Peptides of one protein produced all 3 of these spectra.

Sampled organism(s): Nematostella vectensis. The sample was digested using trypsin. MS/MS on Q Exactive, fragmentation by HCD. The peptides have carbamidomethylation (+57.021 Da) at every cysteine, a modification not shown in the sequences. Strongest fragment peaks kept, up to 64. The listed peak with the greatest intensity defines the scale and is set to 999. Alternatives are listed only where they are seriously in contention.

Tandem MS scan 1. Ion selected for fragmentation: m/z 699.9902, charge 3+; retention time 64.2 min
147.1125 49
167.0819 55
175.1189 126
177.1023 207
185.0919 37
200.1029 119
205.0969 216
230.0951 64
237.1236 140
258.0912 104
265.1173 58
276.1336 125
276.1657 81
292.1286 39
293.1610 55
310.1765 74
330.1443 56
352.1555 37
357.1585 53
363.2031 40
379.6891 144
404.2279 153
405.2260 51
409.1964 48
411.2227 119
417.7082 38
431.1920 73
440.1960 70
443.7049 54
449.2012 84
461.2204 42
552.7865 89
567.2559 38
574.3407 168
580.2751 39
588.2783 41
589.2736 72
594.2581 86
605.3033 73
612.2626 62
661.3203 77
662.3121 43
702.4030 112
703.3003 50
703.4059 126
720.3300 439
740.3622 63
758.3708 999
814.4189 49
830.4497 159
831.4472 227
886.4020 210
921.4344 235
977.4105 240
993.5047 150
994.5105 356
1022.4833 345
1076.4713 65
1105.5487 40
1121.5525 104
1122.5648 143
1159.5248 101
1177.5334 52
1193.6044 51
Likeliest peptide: KAYNQDPCVTYPSYTYK
Confidence in the match: 99%
Peaks accounted for: [(758.3708, "y6"), (720.3300, "b6"), (1022.4833, "y8"), (977.4105, "b8"), (921.4344, "y7"), (379.6891, "y6^2+"), (1122.5648, "y9 iso1"), (237.1236, "int TY-28"), (411.2227, "y3"), (258.0912, "int PC"), (1121.5525, "y9"), (1159.5248, "b10-18"), (449.2012, "int TYPS"), (661.3203, "y5"), (310.1765, "y2"), (605.3033, "b5"), (589.2736, "b10^2+"), (1076.4713, "b9"), (230.0951, "int PC-28"), (740.3622, "y6-18"), (612.2626, "int PSYTY"), (265.1173, "int TY"), (167.0819, "int PS-18"), (357.1585, "int PCV"), (1177.5334, "b10"), (703.3003, "b6-17"), (147.1125, "y1"), (409.1964, "b7^2+"), (461.2204, "y7^2+"), (588.2783, "b5-17"), (363.2031, "b3"), (185.0919, "int PS"), (352.1555, "b6-17^2+")]
Likely co-fragmented peptide: GFAQYQQGIQTR/2 at m/z 698.85, with y1 175.1189, b2 205.0969, b3 276.1336, y2 276.1657, y3 404.2279, b5 567.2559, y7 830.4497, y8 993.5047

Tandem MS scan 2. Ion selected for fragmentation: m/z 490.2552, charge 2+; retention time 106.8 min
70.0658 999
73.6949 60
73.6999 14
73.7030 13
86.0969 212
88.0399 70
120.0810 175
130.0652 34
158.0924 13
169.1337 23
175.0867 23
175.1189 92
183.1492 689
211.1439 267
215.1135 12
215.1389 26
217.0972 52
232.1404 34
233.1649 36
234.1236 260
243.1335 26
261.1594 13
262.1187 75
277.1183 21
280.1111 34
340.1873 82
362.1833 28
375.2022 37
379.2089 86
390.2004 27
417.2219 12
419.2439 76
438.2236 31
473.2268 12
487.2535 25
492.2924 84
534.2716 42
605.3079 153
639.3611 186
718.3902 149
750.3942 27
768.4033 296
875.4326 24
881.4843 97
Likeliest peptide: NFLADMLR
Confidence in the match: 99%
Peaks accounted for: [(234.1236, "a2"), (86.0969, "Imm-L/I"), (120.0810, "Imm-F"), (605.3079, "y5"), (718.3902, "y6"), (175.1189, "y1"), (419.2439, "y3"), (262.1187, "b2"), (88.0399, "Imm-D"), (534.2716, "y4"), (375.2022, "b3"), (158.0924, "y1-17")]
Likely co-fragmented peptide: PLEFLFGR/2 at m/z 489.78, with b2 211.1439, y2 232.1404, b3 340.1873, y3 379.2089, b4 487.2535, y4 492.2924, y5 639.3611, y6 768.4033, y7 881.4843

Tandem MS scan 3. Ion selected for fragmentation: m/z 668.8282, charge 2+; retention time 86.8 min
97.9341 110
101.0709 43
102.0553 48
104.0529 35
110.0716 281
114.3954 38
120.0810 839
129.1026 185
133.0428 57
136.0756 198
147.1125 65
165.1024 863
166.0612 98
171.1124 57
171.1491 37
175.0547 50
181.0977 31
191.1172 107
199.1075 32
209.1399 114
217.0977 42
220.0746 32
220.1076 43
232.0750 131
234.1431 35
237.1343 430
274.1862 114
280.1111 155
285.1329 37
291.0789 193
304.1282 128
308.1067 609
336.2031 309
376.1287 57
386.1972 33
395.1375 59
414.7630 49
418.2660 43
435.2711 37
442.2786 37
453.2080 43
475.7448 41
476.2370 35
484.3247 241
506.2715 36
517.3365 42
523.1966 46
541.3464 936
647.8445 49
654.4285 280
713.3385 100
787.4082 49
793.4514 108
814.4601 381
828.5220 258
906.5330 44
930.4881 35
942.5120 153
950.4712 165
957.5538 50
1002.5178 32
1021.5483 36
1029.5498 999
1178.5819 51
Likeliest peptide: FCSQCIGPIRV
Confidence in the match: 99%
Peaks accounted for: [(1029.5498, "y9"), (541.3464, "y5"), (120.0810, "Imm-F"), (308.1067, "b2"), (814.4601, "y7"), (654.4285, "y6"), (484.3247, "y4"), (280.1111, "a2"), (942.5120, "y8"), (274.1862, "y2"), (395.1375, "b3"), (133.0428, "Imm-C(cam)"), (171.1124, "int IG"), (376.1287, "int CSQ"), (523.1966, "b4"), (101.0709, "Imm-Q"), (506.2715, "y9-18^2+")]

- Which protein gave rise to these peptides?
  ShKT domain-containing protein (NEMVEDRAFT_v1g241092, A7RW24).

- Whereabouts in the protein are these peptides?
  NFLADMLR (4-11), KAYNQDPCVTYPSYTYK (100-116), FCSQCIGPIRV (121-131).

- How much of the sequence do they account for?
  Of the 131 residues in the protein, the peptides cover 36, or 27%.